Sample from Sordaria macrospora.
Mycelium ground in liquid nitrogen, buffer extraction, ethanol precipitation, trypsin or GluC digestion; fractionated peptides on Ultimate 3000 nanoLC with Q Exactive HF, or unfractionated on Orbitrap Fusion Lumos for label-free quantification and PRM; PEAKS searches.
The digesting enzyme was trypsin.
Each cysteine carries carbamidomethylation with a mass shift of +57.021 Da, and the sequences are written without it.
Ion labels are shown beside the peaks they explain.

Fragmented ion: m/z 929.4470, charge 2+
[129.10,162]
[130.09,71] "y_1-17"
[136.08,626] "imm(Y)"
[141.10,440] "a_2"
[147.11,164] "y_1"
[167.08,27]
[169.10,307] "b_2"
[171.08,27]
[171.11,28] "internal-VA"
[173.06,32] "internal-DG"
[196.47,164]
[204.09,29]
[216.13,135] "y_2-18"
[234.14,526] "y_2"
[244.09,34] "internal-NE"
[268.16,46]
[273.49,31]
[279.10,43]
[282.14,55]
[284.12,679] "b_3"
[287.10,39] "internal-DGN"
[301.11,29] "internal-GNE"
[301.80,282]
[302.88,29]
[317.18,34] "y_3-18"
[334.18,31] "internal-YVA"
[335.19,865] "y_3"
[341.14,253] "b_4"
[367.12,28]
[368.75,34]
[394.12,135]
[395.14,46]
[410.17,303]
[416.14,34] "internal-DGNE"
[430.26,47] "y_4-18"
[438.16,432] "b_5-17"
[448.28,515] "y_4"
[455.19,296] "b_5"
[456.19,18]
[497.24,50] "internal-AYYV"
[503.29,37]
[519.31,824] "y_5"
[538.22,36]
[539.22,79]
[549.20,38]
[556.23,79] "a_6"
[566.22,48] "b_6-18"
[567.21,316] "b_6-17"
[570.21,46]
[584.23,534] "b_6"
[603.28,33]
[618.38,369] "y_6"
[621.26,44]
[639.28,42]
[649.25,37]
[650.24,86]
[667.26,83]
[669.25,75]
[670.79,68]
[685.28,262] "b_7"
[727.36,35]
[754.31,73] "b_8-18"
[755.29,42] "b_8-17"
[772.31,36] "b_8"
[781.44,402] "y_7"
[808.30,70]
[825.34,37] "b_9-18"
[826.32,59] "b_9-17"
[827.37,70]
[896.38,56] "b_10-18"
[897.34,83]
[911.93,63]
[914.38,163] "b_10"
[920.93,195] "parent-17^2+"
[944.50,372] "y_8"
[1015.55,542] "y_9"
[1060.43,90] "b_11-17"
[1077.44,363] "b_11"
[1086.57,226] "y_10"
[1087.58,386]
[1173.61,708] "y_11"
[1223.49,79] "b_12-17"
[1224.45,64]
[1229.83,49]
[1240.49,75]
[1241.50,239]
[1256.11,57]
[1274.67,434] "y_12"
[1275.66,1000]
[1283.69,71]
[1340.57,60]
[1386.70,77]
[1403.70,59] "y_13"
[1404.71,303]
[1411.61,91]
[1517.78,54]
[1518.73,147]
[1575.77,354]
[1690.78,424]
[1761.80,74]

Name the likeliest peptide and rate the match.
* PADGNETSAAYYVALTSK, 99%

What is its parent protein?
Transketolase (SMACR_04018, A0A8S8ZPE7), residues 501 to 518.

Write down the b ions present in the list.
b2, b3, b4, b5, b6, b7, b8, b10 and b11.